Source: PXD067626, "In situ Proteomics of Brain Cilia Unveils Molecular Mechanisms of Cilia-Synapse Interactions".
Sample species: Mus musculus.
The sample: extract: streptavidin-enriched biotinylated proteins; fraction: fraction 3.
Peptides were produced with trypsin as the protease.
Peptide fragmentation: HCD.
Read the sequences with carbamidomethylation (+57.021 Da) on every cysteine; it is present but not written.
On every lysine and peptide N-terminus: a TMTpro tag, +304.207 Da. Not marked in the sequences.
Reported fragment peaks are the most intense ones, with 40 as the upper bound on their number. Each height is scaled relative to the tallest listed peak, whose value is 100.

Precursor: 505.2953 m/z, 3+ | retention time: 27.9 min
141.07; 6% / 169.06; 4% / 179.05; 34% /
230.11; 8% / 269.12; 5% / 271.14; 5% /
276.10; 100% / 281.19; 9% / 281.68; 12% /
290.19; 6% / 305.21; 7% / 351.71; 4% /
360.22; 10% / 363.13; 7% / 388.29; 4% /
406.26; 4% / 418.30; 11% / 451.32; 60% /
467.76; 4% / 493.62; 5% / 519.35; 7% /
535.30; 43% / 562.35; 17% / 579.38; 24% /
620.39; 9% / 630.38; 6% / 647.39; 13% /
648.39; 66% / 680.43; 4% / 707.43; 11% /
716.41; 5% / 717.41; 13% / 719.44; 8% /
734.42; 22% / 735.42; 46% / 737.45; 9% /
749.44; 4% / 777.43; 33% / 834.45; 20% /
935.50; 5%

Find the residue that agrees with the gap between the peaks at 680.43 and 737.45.
Gap 57.02: glycine (G), residue mass 57.02.

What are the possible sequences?
- TEIEGTQK: 99%

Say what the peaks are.
y1 at 451.32 | y2 at 579.38 | y2 2+ at 290.19 | y3 at 680.43 | y4 at 737.45 | b1 at 406.26 | b2 at 535.30 | b3 at 648.39 | b4 at 777.43 | b5 at 834.45 | b6 at 935.50 | y2-NH3 at 562.35 | y2-NH3 2+ at 281.68 | y4-H2O at 719.44 | y4-H2O 2+ at 360.22 | b3-H2O at 630.38 | a3 at 620.39 | a4 at 749.44 | TQ internal at 230.11 | whole tag at 305.21